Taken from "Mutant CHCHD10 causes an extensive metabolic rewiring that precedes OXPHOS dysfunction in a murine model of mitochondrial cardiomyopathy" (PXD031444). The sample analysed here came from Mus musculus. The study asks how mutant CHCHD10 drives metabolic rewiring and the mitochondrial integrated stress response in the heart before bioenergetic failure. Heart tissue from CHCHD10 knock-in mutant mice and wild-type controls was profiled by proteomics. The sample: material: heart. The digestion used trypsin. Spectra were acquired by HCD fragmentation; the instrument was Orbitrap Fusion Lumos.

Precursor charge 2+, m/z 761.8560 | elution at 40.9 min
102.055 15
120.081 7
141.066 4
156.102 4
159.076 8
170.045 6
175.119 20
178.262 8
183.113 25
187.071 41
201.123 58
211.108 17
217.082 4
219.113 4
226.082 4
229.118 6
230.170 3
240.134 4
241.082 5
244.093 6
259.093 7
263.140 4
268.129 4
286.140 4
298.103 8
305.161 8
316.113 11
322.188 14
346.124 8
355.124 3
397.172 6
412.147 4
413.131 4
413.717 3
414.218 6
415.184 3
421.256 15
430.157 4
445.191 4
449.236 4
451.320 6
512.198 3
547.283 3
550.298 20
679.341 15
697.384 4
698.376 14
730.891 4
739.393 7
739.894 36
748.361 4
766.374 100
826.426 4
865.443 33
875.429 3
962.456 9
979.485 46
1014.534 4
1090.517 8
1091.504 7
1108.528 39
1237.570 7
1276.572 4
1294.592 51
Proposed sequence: EVGEENVSEEVFR (99%)
Chemical formula: C64H99N17O26 | Theoretical neutral mass: 1521.6947 Da | Error: +1.8 ppm | Explained intensity: 78% | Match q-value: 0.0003 | From protein: Histidine-rich calcium-binding protein (Hrc, Q9WVE4) | Stretches of unproven order: E1-V2
Fragment matches: 102.06 (a_1), 120.08 (imm(F)), 159.08 (internal GE-28), 175.12 (y_1), 187.07 (internal GE), 201.12 (a_2), 211.11 (b_2-18), 217.08 (internal SE), 226.08 (internal EN-18), 229.12 (b_2), 241.08 (internal EE-18), 244.09 (internal EN), 259.09 (internal EE), 268.13 (b_3-18), 286.14 (b_3), 298.10 (internal GEE-18), 305.16 (y_2-17), 316.11 (internal GEE), 322.19 (y_2), 346.12 (internal SEE), 397.17 (b_4-18), 415.18 (b_4), 421.26 (y_3), 430.16 (internal GEEN), 445.19 (internal VSEE), 550.30 (y_4), 679.34 (y_5), 748.36 (y_6-18), 766.37 (y_6), 865.44 (y_7), 962.46 (y_8-17), 979.49 (y_8), 1090.52 (y_9-18), 1091.50 (y_9-17), 1108.53 (y_9), 1237.57 (y_10), 1276.57 (y_11-18), 1294.59 (y_11)